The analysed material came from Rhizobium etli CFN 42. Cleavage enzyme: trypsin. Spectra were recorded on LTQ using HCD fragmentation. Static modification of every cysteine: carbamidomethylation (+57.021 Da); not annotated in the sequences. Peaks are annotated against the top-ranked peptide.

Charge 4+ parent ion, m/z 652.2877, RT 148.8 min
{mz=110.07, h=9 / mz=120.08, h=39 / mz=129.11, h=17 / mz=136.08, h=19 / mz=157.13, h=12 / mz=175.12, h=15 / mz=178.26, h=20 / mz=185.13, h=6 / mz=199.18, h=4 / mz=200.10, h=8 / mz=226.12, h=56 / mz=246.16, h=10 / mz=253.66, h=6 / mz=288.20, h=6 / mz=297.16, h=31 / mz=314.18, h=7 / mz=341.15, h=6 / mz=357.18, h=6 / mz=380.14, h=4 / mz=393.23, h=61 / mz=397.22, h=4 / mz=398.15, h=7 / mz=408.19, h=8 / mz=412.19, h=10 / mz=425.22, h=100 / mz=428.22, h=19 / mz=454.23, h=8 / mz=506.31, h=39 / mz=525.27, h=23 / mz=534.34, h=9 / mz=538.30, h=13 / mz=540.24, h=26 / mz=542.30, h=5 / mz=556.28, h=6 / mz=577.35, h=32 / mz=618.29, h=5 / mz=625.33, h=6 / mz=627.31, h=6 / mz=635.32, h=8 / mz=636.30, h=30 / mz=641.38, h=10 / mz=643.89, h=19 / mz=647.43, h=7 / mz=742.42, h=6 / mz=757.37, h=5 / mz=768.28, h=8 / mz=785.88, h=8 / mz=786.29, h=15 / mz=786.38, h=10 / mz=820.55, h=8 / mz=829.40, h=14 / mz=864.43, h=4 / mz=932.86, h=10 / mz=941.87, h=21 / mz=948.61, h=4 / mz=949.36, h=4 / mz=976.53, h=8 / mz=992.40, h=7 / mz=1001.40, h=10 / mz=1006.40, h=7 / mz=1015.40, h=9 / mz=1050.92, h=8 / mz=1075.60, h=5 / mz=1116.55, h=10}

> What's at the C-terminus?
Arginine [R].

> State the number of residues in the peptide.
It has 22 residues.

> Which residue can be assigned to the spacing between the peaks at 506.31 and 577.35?
Here the gap is 71.04, a match for alanine (A) with its residue mass of 71.04.

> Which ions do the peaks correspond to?
imm(H) 110.07
imm(F) 120.08
imm(Y) 136.08
internal AI-CO 157.13
y1 175.12
internal AI 185.13
y2 246.16
y4++ 253.66
b3-H2O 380.14
y3 393.23
b3 398.15
y4 506.31
y5 577.35
y11++ 627.31
y13++ 757.37
b6-H2O 768.28
y14++ 785.88
b6 786.29
y14++ M+1 786.38
y15++ 829.40
b16-H2O++ 932.86
b16++ 941.87
b7 949.36
b17-H2O++ 1006.40
b17++ 1015.40
b18++ 1050.92
y10 1116.55

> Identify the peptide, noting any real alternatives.
  Q(+0.98)MHSWDYSGPYHGYDGFAIFAR [very high]

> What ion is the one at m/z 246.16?
m/z 246.16 is assigned as y2, that is, the last 2 residues (AR), charge 1+.

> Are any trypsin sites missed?
Missed sites: 0.

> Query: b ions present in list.
b3, b6, b7, b16, b17 and b18.